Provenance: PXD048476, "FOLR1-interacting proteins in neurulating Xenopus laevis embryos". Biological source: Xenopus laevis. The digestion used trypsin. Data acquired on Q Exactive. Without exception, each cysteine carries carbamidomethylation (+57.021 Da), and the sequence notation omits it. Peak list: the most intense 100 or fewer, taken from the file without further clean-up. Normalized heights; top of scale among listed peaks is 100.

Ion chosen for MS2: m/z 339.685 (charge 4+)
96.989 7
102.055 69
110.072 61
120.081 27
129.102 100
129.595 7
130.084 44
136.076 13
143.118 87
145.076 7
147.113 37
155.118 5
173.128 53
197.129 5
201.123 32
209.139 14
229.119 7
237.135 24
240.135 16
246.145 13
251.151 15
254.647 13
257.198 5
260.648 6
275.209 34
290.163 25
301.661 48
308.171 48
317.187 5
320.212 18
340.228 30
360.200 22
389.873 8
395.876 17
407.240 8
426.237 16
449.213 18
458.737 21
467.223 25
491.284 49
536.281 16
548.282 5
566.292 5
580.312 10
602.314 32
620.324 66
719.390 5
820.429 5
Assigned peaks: 147.113 is y1; 275.209 is y2; 491.284 is y4; 246.145 is y4^2; 620.324 is y5; 719.390 is y6; 360.200 is y6^2; 820.429 is y7; 395.876 is y10^3; 308.171 is b3; 407.240 is b4; 536.281 is b5; 129.102 is y1-H2O; 130.084 is y1-NH3; 257.198 is y2-H2O; 129.595 is y2-NH3^2; 237.135 is y4-H2O^2; 602.314 is y5-H2O; 301.661 is y5-H2O^2; 290.163 is b3-H2O; 143.118 is a2; 173.128 is int. TV-CO; 201.123 is int. TV; 229.119 is int. VE; 251.151 is int. IH; 467.223 is int. HVET; 102.055 is immonium E; 110.072 is immonium H
Leading candidate: GIHVETVESEKK, probability 99%
Calculated monoisotopic mass: 1354.7092 Da
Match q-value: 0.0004
Observed mass: 1354.711 Da
Stretches of unproven order: G1-I2, S9-E10